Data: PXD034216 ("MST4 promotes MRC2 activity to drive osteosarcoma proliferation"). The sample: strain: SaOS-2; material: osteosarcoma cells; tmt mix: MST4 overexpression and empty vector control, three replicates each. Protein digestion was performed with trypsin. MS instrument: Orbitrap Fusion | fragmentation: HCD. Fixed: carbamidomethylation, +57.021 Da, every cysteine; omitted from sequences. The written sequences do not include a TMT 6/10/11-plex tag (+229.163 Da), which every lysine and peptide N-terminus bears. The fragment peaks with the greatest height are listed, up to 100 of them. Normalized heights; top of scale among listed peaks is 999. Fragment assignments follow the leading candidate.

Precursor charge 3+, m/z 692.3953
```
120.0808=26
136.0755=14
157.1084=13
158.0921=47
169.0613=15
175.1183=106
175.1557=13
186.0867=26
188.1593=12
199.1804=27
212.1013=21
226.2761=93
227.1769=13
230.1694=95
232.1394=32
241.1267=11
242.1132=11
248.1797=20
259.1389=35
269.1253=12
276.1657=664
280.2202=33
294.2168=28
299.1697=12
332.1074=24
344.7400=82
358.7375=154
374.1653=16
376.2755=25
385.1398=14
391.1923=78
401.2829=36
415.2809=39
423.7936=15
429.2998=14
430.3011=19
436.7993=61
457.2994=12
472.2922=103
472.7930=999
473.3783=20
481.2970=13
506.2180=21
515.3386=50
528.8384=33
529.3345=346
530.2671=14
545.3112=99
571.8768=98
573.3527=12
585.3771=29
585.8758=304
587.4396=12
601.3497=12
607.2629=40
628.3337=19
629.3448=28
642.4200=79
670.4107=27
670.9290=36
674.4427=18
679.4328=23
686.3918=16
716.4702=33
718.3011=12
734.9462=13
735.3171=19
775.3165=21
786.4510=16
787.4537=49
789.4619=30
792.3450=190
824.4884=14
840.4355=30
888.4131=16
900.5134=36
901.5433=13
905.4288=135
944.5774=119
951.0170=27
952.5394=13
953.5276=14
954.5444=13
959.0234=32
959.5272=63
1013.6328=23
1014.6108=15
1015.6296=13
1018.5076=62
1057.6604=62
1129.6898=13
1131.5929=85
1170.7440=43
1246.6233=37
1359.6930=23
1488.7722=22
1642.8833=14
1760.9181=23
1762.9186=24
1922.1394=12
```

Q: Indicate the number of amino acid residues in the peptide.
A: Residues: 14.

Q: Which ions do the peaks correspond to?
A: 157.1084 (y(1)-H2O); 158.0921 (y(1)-NH3); 175.1183 (y(1)); 186.0867 (internal GQ); 230.1694 (whole tag); 259.1389 (y(2)-NH3); 276.1657 (y(2)); 294.2168 (b(1)++); 299.1697 (internal LGQ); 332.1074 (internal TDD); 358.7375 (b(2)++); 374.1653 (y(3)-NH3); 391.1923 (y(3)); 415.2809 (b(3)++); 472.7930 (b(4)++); 506.2180 (y(4)); 529.3345 (b(5)++); 585.8758 (b(6)++); 607.2629 (y(5)); 642.4200 (b(7)++); 670.9290 (b(8)++); 686.3918 (parent-H2O+++); 716.4702 (b(2)); 718.3011 (y(6)-NH3); 735.3171 (y(6)); 775.3165 (y(7)-NH3); 792.3450 (y(7)); 900.5134 (b(12)++); 905.4288 (y(8)); 944.5774 (b(4)); 1018.5076 (y(9)); 1057.6604 (b(5)); 1131.5929 (y(10)); 1170.7440 (b(6)); 1246.6233 (y(11))

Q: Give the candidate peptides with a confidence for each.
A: KEIDLLLGQTDDTR
Reliability: 0.99

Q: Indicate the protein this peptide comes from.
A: U5 small nuclear ribonucleoprotein 200 kDa helicase (SNRNP200, O75643), residues 155 to 168.

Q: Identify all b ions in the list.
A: b1, b2, b3, b4, b5, b6, b7, b8 and b12.

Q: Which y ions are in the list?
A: y1, y2, y3, y4, y5, y6, y7, y8, y9, y10 and y11.

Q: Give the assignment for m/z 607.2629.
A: The peak at m/z 607.2629 is the ion y(5), which here means the last 5 residues (TDDTR), charge 1+.